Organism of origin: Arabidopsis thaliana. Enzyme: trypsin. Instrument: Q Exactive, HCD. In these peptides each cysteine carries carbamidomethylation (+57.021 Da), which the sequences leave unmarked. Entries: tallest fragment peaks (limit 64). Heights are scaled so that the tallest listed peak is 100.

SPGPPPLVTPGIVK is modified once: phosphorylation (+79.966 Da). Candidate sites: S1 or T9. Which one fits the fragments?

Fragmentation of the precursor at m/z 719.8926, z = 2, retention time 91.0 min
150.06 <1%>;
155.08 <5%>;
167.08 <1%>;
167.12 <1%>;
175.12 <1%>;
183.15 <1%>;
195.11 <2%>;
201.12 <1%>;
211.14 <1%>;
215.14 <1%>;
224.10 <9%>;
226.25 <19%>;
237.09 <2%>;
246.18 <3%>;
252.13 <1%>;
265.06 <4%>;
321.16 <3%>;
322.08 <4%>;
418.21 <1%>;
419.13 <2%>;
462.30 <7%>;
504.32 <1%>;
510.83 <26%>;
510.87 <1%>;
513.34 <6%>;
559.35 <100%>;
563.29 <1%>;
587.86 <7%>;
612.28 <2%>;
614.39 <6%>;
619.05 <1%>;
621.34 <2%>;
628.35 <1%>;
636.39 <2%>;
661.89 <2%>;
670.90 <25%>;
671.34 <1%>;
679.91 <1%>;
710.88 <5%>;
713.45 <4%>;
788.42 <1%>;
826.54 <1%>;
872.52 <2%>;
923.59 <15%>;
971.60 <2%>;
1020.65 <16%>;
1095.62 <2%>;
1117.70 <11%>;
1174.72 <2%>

Result: site S1, S[+79.9663]PGPPPLVTPGIVK. The evidence from y10++ at 510.83, y11++ at 559.35 and y10+ at 1020.65 fits S1 and not T9.

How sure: very high, 99%
Annotated peaks: 155.08 (internal PG) | 167.08 (b2-H3PO4+) | 167.12 (internal PP-CO) | 183.15 (internal PL-CO) | 195.11 (internal PP) | 201.12 (internal VT) | 211.14 (internal PL) | 224.10 (b3-H3PO4+) | 246.18 (y2+) | 252.13 (internal PGP) | 265.06 (b2+) | 321.16 (b4-H3PO4+) | 322.08 (b3+) | 418.21 (b5-H3PO4+) | 419.13 (b4+) | 462.30 (y9++) | 504.32 (internal PPPLV) | 510.83 (y10++) | 513.34 (y5+) | 559.35 (y11++) | 587.86 (y12++) | 614.39 (y6+) | 628.35 (b7-H3PO4+) | 636.39 (y13++) | 670.90 (p-H3PO4++) | 710.88 (p-H2O++) | 713.45 (y7+) | 826.54 (y8+) | 923.59 (y9+) | 1020.65 (y10+) | 1095.62 (b12-H3PO4+) | 1117.70 (y11+) | 1174.72 (y12+)